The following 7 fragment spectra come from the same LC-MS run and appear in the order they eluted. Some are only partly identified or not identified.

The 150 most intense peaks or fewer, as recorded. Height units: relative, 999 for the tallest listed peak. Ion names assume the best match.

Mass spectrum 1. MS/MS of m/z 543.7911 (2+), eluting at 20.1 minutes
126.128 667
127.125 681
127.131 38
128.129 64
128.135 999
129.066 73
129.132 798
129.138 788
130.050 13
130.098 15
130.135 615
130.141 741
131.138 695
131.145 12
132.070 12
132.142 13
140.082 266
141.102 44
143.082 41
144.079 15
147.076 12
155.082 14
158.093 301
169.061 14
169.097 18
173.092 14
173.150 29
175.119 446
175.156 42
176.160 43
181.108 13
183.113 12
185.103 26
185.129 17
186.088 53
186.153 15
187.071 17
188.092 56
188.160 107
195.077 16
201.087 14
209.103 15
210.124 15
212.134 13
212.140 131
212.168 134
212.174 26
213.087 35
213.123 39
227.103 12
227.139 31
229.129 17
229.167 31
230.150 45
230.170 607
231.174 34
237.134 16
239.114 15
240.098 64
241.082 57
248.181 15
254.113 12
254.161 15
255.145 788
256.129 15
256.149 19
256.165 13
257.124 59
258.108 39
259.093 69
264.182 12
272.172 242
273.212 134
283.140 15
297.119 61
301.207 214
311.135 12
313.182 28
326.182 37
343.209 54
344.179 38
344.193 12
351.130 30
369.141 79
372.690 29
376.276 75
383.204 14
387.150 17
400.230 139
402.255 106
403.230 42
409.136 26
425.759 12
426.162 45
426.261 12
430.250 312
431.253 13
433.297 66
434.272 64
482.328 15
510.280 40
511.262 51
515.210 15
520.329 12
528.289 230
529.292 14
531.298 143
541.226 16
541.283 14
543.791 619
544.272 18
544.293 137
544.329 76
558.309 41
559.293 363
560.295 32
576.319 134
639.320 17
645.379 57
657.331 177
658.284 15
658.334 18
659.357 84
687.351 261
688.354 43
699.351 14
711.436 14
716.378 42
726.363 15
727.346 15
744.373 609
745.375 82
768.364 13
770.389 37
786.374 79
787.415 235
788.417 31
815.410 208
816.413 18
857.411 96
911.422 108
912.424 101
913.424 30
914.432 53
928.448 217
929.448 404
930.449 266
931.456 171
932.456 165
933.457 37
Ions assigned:
ion	m/z
y1 +R	175.119
y2 +P	272.172
y3 +A	343.209
y4 +G	400.230
y5 +Q	528.289
y6 +E	657.331
y7 +E	786.374
b1 +(tmt)-A	301.207
b2 +E	430.250
b3 +E	559.293
b4 +Q	687.351
b5 +G	744.373
b6 +A	815.410
y1-NH3	158.093
y2-H2O	254.161
y2-NH3	255.145
y3-NH3	326.182
y4-NH3	383.204
y5-NH3	511.262
y6-H2O	639.320
y7-H2O	768.364
b3-H2O	541.283
b5-H2O	726.363
b5-NH3	727.346
a1	273.212
a2	402.255
a3	531.298
a4	659.357
a5	716.378
a6	787.415
parent 2+	543.791
int(GA)	129.066
int(AP-CO)	141.102
int(AP)	169.097
int(QG)	186.088
int(EQ-H2O)	240.098
int(EE-H2O)	241.082
int(QGA)	257.124
int(EQ)	258.108
int(EE)	259.093
int(EEQ-H2O)	369.141
int(EEQ)	387.150
cleaved tag	230.170
reporter ion	126.128
reporter ion	127.125
reporter ion	127.131
reporter ion	128.129
reporter ion	128.135
reporter ion	129.132
reporter ion	129.138
reporter ion	130.135
reporter ion	130.141
reporter ion	131.138
reporter ion	131.145
reporter ion isotope	132.142
cleaved tag isotope	231.174
y2-NH3 isotope	256.149
b2 isotope	431.253
y5 isotope	529.292
parent 2+ isotope	544.293
b3 isotope	560.295
y6 isotope	658.334
b4 isotope	688.354
b5 isotope	745.375
a6 isotope	788.417
b6 isotope	816.413
Peptide: (tmt)-AEEQGAPR
How sure: confident

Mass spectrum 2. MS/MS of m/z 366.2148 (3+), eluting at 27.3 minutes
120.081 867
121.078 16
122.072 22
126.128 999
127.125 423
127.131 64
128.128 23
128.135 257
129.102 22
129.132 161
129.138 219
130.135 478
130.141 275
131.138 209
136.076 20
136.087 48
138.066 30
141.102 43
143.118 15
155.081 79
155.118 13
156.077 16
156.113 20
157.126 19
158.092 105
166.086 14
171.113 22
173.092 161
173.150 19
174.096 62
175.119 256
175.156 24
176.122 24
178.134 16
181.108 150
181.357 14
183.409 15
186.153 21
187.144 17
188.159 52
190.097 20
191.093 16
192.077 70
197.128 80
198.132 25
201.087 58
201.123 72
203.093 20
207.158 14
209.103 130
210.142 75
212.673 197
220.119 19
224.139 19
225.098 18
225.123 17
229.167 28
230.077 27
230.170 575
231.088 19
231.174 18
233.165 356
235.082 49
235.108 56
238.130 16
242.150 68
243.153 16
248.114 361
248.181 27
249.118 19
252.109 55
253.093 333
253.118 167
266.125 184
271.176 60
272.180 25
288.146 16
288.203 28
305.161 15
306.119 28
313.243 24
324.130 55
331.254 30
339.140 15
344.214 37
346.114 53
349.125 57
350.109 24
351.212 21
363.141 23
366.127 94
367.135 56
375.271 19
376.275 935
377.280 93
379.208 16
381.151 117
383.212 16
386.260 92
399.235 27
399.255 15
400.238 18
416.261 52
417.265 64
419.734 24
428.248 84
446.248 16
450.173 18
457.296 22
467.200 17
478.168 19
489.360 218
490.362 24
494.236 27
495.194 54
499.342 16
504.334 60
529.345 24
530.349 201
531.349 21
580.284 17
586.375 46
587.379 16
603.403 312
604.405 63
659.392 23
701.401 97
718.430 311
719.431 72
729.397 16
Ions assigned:
ion	m/z
y1 +K(tmt)	376.275
y2 +L	489.360
y3 +N	603.403
y4 +D	718.430
y5 2+ +H	428.248
b2 +LG	171.113
b3 +A	242.150
b4 +H	379.208
b5 +D	494.236
y3-NH3	586.375
y4-NH3	701.401
y5-NH3 2+	419.734
b3-H2O	224.139
a2	143.118
a4	351.212
int(GAH)	266.125
int(AHD)	324.130
int(HDN)	367.135
int(GAHD)	381.151
cleaved tag	230.170
reporter ion	126.128
reporter ion	127.125
reporter ion	127.131
reporter ion	128.128
reporter ion	128.135
reporter ion	129.132
reporter ion	129.138
reporter ion	130.135
reporter ion	130.141
reporter ion	131.138
cleaved tag isotope	231.174
b3 isotope	243.153
y1 isotope	377.280
y2 isotope	490.362
y3-NH3 isotope	587.379
y3 isotope	604.405
y4 isotope	719.431
Peptide: LGAHDNLK(tmt)
How sure: confident

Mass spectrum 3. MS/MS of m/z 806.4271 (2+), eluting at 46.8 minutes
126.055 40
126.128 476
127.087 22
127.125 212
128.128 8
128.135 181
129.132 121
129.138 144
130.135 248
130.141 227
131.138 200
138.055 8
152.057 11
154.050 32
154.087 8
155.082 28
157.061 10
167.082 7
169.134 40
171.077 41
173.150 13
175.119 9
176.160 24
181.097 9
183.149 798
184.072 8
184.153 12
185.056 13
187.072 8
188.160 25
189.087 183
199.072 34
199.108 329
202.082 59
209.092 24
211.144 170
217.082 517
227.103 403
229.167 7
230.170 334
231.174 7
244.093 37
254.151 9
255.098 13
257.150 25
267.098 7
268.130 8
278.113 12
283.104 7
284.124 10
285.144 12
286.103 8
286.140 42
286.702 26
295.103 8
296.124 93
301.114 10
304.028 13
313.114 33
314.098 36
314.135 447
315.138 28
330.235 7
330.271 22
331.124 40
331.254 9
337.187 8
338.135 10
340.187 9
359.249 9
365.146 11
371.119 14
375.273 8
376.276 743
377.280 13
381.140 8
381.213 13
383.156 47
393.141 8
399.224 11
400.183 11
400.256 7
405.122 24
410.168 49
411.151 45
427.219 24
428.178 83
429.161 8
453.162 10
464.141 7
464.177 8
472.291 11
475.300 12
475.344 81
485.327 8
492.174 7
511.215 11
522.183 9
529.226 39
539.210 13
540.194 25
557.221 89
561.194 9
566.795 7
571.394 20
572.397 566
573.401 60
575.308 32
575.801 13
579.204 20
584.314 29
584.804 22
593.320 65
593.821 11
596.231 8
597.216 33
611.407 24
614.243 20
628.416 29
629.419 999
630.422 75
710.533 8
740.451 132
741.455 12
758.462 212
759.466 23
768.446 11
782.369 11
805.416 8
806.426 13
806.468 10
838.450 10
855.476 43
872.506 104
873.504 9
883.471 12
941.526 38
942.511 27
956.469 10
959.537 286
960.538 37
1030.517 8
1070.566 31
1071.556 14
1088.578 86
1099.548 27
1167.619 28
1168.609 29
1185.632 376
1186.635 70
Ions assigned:
ion	m/z
y1 +K(tmt)	376.276
y2 +V	475.344
y3 +P	572.397
y4 +G	629.419
y5 +E	758.462
y6 +N	872.506
y7 +S	959.537
y8 +E	1088.578
y9 +P	1185.632
y9 2+	593.320
b2 +SE	217.082
b3 +P	314.135
b4 +I	427.219
y1-NH3	359.249
y4-H2O	611.407
y5-H2O	740.451
y6-NH3	855.476
y7-H2O	941.526
y7-NH3	942.511
y8-H2O	1070.566
y8-NH3	1071.556
y9-H2O	1167.619
y9-NH3	1168.609
y9-H2O 2+	584.314
y9-NH3 2+	584.804
b2-H2O	199.072
b3-H2O	296.124
a2	189.087
a3	286.140
a4	399.224
parent 2+	806.426
int(GP-CO)	127.087
int(GP)	155.082
int(PI-CO)	183.149
int(SN-H2O)	184.072
int(EG)	187.072
int(EP-CO)	199.108
int(SN)	202.082
int(EP-H2O)	209.092
int(PI)	211.144
int(EP)	227.103
int(NE)	244.093
int(GPV)	254.151
int(NEG-H2O)	283.104
int(EGP)	284.124
int(NEG)	301.114
int(ESN-H2O)	313.114
int(ESN)	331.124
int(EPI)	340.187
int(PESN)	428.178
int(PESNE)	557.221
int(PESNEG)	614.243
cleaved tag	230.170
reporter ion	126.128
reporter ion	127.125
reporter ion	128.128
reporter ion	128.135
reporter ion	129.132
reporter ion	129.138
reporter ion	130.135
reporter ion	130.141
reporter ion	131.138
int(PI-CO) isotope	184.153
cleaved tag isotope	231.174
b3 isotope	315.138
y1 isotope	377.280
y3 isotope	573.401
y9 2+ isotope	593.821
y4 isotope	630.422
y5-H2O isotope	741.455
y5 isotope	759.466
y6 isotope	873.504
y7 isotope	960.538
y9 isotope	1186.635
Peptide: SEPIPESNEGPVK(tmt)
How sure: confident

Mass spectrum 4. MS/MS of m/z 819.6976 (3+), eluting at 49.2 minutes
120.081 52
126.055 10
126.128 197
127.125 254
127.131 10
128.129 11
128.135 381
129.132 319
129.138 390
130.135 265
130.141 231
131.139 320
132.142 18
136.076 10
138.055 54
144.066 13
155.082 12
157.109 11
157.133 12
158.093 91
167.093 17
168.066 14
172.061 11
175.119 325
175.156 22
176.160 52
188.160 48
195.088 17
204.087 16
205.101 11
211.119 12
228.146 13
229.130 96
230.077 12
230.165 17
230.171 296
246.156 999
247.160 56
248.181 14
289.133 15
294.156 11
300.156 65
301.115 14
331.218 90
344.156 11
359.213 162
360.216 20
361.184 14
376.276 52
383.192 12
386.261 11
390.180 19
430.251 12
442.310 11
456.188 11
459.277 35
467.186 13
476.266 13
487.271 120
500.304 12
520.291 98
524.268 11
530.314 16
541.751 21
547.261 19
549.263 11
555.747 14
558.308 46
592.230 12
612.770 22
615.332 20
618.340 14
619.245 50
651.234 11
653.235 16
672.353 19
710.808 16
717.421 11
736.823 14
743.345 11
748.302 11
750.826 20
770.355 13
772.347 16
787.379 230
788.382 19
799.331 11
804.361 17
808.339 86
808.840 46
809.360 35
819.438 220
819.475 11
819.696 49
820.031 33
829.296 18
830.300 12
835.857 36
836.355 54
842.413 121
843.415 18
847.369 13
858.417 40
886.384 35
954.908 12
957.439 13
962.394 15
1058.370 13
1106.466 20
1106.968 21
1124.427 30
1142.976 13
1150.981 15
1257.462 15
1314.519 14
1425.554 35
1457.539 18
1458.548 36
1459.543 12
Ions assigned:
ion	m/z
y1 +R	175.119
y2 +A	246.156
y3 +D	361.184
y5 +ST	549.263
y7 +GH	743.345
y8 +V	842.413
y9 +D	957.439
y15 2+	835.857
b1 +(tmt)-E	359.213
b2 +Q	487.271
b3 +A	558.308
b4 +G	615.332
b5 +G	672.353
b6 +D	787.379
b7 +A	858.417
b16 2+	954.908
b19 2+ +STD	1106.466
y1-H2O	157.109
y1-NH3	158.093
y2-H2O	228.146
y2-NH3	229.130
y3-NH3	344.156
b6-NH3	770.355
a1	331.218
a2	459.277
a3	530.314
parent 3+	819.696
int(GH-CO)	167.093
int(GH)	195.088
int(GGD)	230.077
int(VGH)	294.156
int(AGGD)	301.115
F immonium	120.081
cleaved tag	230.171
reporter ion	126.128
reporter ion	127.125
reporter ion	127.131
reporter ion	128.129
reporter ion	128.135
reporter ion	129.132
reporter ion	129.138
reporter ion	130.135
reporter ion	130.141
reporter ion	131.139
reporter ion isotope	132.142
y2 isotope	247.160
b1 isotope	360.216
b6 isotope	788.382
parent 3+ isotope	820.031
y15 2+ isotope	836.355
y8 isotope	843.415
b19 2+ isotope	1106.968
Peptide: (tmt)-EQAGGDATENFEDVGHSTDAR, carrying a sodium ion in place of a proton (+21.982 Da) at an undetermined site
How sure: fairly confident

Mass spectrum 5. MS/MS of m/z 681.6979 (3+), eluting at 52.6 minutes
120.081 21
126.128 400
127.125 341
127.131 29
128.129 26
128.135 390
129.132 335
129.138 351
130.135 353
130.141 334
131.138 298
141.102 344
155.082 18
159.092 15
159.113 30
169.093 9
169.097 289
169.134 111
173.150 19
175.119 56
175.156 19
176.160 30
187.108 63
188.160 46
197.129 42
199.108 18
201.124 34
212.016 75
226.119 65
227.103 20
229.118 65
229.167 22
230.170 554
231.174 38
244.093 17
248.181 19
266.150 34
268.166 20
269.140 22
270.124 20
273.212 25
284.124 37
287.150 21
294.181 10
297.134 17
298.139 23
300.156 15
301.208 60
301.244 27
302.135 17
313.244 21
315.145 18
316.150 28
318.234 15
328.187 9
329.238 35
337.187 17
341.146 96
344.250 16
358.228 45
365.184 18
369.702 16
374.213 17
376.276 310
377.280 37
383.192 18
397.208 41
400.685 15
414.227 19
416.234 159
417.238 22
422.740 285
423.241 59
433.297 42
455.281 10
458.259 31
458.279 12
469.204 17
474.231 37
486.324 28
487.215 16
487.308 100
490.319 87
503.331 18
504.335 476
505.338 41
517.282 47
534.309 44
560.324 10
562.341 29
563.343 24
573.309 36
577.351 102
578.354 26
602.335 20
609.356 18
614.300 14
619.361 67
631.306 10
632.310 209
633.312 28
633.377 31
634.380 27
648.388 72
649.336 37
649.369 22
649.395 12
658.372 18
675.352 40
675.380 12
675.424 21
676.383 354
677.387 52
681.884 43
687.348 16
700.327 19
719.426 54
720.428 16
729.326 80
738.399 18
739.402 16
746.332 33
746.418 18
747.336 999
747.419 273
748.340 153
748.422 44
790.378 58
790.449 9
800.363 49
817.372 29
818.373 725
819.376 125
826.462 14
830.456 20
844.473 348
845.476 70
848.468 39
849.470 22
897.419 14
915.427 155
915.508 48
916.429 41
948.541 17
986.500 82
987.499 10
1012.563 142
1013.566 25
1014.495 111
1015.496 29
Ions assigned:
ion	m/z
y1 +K(tmt)	376.276
b4	632.310
b7 +PDA	915.427
b8 +V	1014.495
b4-H2O	614.300
b7-H2O	897.419
a8	986.500
cleaved tag	230.170
reporter ion	126.128
reporter ion	127.125
reporter ion	127.131
reporter ion	128.129
reporter ion	128.135
reporter ion	129.132
reporter ion	129.138
reporter ion	130.135
reporter ion	130.141
reporter ion	131.138
cleaved tag isotope	231.174
y1 isotope	377.280
b4 isotope	633.312
b7 isotope	916.429
a8 isotope	987.499
b8 isotope	1015.496
Peptide: (tmt)-EDSAPDAVAAAPSGTPK(tmt) isolated at M+1
How sure: doubtful
Close rivals: (tmt)-EDSADPAVAAAPSGTPK(tmt) isolated at M+1 [doubtful]

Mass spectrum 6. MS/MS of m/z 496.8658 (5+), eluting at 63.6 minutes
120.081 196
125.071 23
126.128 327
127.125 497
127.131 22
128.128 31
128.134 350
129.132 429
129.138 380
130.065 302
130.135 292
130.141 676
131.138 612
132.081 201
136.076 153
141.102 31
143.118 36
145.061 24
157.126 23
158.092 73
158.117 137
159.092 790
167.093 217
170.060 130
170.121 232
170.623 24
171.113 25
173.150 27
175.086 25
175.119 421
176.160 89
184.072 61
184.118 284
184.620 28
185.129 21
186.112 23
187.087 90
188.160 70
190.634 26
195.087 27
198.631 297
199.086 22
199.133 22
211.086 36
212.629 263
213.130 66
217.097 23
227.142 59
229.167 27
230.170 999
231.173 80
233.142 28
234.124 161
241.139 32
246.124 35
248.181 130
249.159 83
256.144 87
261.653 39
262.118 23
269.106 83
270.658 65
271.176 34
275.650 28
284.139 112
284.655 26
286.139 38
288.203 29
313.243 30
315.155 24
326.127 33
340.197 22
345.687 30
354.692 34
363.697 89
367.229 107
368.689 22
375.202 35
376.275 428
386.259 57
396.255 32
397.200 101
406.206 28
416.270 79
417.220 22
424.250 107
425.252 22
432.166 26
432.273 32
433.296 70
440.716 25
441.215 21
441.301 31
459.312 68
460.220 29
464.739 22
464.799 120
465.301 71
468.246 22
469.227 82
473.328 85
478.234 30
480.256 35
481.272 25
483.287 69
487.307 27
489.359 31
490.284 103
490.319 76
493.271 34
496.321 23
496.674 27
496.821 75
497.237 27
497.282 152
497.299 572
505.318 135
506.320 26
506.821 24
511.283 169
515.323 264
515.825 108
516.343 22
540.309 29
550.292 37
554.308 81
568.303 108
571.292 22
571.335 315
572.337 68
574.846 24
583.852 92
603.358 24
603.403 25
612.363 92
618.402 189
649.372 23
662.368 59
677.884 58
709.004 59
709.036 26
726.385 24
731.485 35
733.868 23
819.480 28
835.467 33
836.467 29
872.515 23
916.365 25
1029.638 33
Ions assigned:
ion	m/z
y1 +R	175.119
y2 +I	288.203
y4 +PW	571.335
y5 2+ +K(tmt)	464.799
y6 +T	1029.638
y6 2+	515.323
y7 2+ +H(cam)	612.363
y8 2+ +M	677.884
b1 +(tmt)-H	367.229
b1 2+	184.118
b2 +G	424.250
b2 2+	212.629
b3 +S	511.283
b3 2+	256.144
y1-NH3	158.092
y2-NH3	271.176
y4-NH3	554.308
y7-H2O 2+	603.358
y9-H2O 2+	726.385
b5-H2O 2+	368.689
b7-H2O 2+	440.716
a2	396.255
a3	483.287
int(GLD)	286.139
W immonium	159.092
cleaved tag	230.170
reporter ion	126.128
reporter ion	127.125
reporter ion	127.131
reporter ion	128.128
reporter ion	128.134
reporter ion	129.132
reporter ion	129.138
reporter ion	130.135
reporter ion	130.141
reporter ion	131.138
b1 2+ isotope	184.620
b2 2+ isotope	213.130
cleaved tag isotope	231.173
b2 isotope	425.252
b7-H2O 2+ isotope	441.215
y5 2+ isotope	465.301
y6 2+ isotope	515.825
y4 isotope	572.337
Peptide: (tmt)-HGSWGSGLDMH(cam)TK(tmt)PWIR
How sure: doubtful
Close rivals: (tmt)-H(cam)GSWGSGLDMHTK(tmt)PWIR [doubtful]

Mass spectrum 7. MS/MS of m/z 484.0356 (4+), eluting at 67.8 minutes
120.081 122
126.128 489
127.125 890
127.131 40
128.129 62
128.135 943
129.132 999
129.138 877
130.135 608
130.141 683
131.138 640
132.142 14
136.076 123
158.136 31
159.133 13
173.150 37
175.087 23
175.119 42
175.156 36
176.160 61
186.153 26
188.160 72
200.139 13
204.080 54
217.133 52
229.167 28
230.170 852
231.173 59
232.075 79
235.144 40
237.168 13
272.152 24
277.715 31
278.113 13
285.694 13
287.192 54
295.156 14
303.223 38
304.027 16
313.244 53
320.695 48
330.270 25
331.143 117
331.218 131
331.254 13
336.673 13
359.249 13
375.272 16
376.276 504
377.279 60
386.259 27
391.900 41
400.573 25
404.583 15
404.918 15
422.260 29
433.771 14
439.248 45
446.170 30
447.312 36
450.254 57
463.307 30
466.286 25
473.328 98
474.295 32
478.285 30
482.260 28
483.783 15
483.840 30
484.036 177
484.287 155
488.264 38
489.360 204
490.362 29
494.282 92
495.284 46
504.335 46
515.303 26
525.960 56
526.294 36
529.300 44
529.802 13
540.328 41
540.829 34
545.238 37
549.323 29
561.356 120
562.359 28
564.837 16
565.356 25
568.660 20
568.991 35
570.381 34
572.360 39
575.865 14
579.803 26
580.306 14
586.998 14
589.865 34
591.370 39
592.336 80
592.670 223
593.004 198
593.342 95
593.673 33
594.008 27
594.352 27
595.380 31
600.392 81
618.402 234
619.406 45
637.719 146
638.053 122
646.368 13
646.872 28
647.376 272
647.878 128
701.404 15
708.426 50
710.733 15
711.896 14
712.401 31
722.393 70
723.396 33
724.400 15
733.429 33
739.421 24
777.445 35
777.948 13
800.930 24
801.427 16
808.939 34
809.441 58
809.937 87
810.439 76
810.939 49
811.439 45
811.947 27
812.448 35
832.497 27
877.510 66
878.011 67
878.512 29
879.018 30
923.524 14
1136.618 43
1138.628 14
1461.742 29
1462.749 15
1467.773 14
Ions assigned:
ion	m/z
y1 +K(tmt)	376.276
y2 +L	489.360
y3 2+ +E(na)	320.695
y6 3+ +K(tmt)VD	404.583
b1 +(tmt)-T	331.218
b2 +Y	494.282
b4 +VE	722.393
b5 2+ +K(tmt)	540.328
b6 2+ +V	589.865
b7 2+ +D	647.376
y1-NH3	359.249
a1	303.223
a2	466.286
a3	565.356
parent 4+	484.036
int(K(tmt)VD)	572.360
int(EK(tmt)VD)	701.404
Y immonium	136.076
cleaved tag	230.170
reporter ion	126.128
reporter ion	127.125
reporter ion	127.131
reporter ion	128.129
reporter ion	128.135
reporter ion	129.132
reporter ion	129.138
reporter ion	130.135
reporter ion	130.141
reporter ion	131.138
reporter ion isotope	132.142
cleaved tag isotope	231.173
y1 isotope	377.279
y6 3+ isotope	404.918
parent 4+ isotope	484.287
y2 isotope	490.362
b2 isotope	495.284
b5 2+ isotope	540.829
b7 2+ isotope	647.878
b4 isotope	723.396
b4 2nd isotope	724.400
Peptide: (tmt)-TYVEK(tmt)VDELK(tmt) with a sodium ion in place of a proton (+21.982 Da); the site is not settled
How sure: fairly confident

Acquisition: This sample is of Mus musculus origin. Sample conditions: material: liver. Proteolytic enzyme: trypsin. Which instrument? Q Exactive HF.